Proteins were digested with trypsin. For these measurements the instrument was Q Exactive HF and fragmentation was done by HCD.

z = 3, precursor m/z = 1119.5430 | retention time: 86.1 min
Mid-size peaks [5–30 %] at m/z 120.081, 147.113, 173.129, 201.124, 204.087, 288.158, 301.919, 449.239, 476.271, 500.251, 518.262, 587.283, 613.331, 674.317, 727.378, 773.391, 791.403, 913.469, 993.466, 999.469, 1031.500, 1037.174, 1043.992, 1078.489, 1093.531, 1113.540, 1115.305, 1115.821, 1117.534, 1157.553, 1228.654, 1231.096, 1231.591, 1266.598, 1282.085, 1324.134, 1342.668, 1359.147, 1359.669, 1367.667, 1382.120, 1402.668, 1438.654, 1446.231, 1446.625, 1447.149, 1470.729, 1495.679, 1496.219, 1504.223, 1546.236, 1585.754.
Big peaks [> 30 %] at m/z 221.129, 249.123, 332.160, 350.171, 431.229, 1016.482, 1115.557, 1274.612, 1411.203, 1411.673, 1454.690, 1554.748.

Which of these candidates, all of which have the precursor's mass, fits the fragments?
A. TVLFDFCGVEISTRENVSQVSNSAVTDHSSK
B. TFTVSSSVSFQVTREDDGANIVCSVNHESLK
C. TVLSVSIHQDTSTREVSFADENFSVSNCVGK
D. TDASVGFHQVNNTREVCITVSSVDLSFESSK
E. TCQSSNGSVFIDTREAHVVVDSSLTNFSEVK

Which one? B, TFTVSSSVSFQVTREDDGANIVCSVNHESLK.

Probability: 99%
Annotation:
imm. F	120.081
y1+	147.113
internal-TV-CO	173.129
internal-TV	201.124
a2+	221.129
b2+	249.123
internal-TVS	288.158
b3-H2O+	332.160
b3+	350.171
b4-H2O+	431.229
b4+	449.239
y4+	476.271
b5-H2O+	518.262
y5+	613.331
y6+	727.378
b8-H2O+	791.403
y8+	913.469
y18++	993.466
y9-NH3+	999.469
y9+	1016.482
y19++	1043.992
y20++	1093.531
parent-H2O+++	1113.540
y10+	1115.557
y21++	1157.553
y11+	1228.654
y22++	1231.096
y22++ 13C	1231.591
y23++	1274.612
y24++	1324.134
y12+	1342.668
y25-NH3++	1359.147
y25++	1367.667
y26-NH3++	1402.668
y27++	1454.690
y14+	1470.729
y28++	1504.223
y29-NH3++	1546.236
y29++	1554.748
y15+	1585.754